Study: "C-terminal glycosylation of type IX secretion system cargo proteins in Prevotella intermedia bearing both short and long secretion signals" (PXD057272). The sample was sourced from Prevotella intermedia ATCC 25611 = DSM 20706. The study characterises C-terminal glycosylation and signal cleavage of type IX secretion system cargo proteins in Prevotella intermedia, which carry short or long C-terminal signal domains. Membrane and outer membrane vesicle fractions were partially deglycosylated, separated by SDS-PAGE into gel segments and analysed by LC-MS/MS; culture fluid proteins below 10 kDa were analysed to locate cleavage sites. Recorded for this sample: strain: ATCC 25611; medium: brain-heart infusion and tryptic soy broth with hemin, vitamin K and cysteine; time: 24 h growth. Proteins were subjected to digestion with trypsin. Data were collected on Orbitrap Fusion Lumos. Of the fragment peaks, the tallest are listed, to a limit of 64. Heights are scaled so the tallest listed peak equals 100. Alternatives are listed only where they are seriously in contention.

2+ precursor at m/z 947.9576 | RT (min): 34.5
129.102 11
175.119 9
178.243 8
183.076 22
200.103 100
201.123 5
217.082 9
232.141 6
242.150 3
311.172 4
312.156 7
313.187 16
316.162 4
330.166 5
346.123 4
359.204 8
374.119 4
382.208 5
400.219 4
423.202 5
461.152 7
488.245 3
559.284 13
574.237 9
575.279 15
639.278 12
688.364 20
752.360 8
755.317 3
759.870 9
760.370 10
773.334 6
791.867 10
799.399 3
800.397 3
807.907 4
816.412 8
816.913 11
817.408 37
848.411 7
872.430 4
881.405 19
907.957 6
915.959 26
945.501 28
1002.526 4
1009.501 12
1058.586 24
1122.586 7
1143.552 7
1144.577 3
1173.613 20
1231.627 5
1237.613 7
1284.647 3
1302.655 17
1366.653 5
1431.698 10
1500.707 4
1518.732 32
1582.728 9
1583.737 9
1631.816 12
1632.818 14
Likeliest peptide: AQISEEDLKELSETM[Oxidation]R (99%)
Modified residues: oxidation on M15
Monoisotopic mass: 1893.8990 Da
Explained intensity: 84%
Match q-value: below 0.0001
Protein match: Cysteine--tRNA ligase (cysS, A0A2D3LIE1)
Neutral mass: 1893.901 Da
Order not fixed by the main ion series: A1-Q2, S12-E13, T14-M15
Matched peaks: 175.119: y1; 183.076: b2-NH3; 200.103: b2; 312.156: internal ISE-H2O; 313.187: b3; 330.166: internal ISE; 346.123: internal SEE; 359.204: y3-CH4SO; 374.119: internal EED; 382.208: b4-H2O; 400.219: b4; 423.202: y3; 461.152: internal SEED; 488.245: y4-CH4SO; 575.279: y5-CH4SO; 639.278: y5; 688.364: y6-CH4SO; 752.360: y6; 755.317: b7-H2O; 759.870: y13-CH4SO²⁺; 760.370: y13-CH4SO²⁺ iso1; 773.334: b7; 791.867: y13²⁺; 816.412: y14-CH4SO²⁺; 816.913: y14-CH4SO²⁺ iso1; 817.408: y7-CH4SO; 848.411: y14²⁺; 881.405: y7; 915.959: parent-CH4SO²⁺; 945.501: y8-CH4SO; 1009.501: y8; 1058.586: y9-CH4SO; 1122.586: y9; 1143.552: b10; 1173.613: y10-CH4SO; 1237.613: y10; 1302.655: y11-CH4SO; 1366.653: y11; 1431.698: y12-CH4SO; 1518.732: y13-CH4SO; 1582.728: y13; 1583.737: y13 iso1; 1631.816: y14-CH4SO; 1632.818: y14-CH4SO iso1